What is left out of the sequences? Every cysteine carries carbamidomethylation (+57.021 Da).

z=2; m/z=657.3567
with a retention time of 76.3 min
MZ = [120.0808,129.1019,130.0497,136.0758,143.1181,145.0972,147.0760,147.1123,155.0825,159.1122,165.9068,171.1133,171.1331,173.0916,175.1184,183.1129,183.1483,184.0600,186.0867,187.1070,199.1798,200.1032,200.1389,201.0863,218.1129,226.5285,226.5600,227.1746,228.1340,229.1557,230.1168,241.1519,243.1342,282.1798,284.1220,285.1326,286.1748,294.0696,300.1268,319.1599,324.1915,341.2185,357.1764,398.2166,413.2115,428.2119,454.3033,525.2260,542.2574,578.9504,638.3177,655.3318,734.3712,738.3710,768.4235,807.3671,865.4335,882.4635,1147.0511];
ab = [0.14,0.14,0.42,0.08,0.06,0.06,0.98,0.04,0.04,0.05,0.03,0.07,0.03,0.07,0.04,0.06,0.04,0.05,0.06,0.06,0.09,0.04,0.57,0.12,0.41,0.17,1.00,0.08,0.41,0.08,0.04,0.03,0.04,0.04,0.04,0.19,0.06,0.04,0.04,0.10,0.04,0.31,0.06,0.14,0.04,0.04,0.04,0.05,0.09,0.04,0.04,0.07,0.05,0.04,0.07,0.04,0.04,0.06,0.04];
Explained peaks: 147.08 y1 +Q | 218.11 y2 +A | 319.16 y3 +T | 228.13 b2 +NL | 341.22 b3 +I | 454.30 b4 +L | 768.42 b7 +ENA | 882.46 b8 +N | 130.05 y1-NH3 | 200.10 y2-H2O | 201.09 y2-NH3 | 324.19 b3-NH3 | 865.43 b8-NH3 | 200.14 a2 | 145.10 TA-CO internal | 155.08 TA-H2O internal | 173.09 TA internal | 186.09 NA internal | 199.18 LI-CO internal | 227.17 LI internal | 243.13 LE internal | 286.17 ITA internal | 300.13 NAN internal | 357.18 LEN internal | 413.21 NANI internal | 428.21 LENA internal
Plausible peptides:
- NLILENANITAQ (firm)
Modifications: none
Theoretical neutral mass: 1312.6987 Da
Precursor error: +0.1 ppm
Backbone bonds with an ion: 8 of 11
From protein: GLUG domain-containing protein (CBS1_07545, A0ABX5QT97)
Protein positions: 512-523
Neutral mass: 1312.699 Da

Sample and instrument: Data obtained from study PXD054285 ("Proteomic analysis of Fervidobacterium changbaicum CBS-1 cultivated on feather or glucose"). The sample under study is from Fervidobacterium changbaicum. Recorded for this sample: strain: CBS-1; genome: CP026721. Peptides were generated by digestion with trypsin. The peptides were measured on Orbitrap Exploris 480.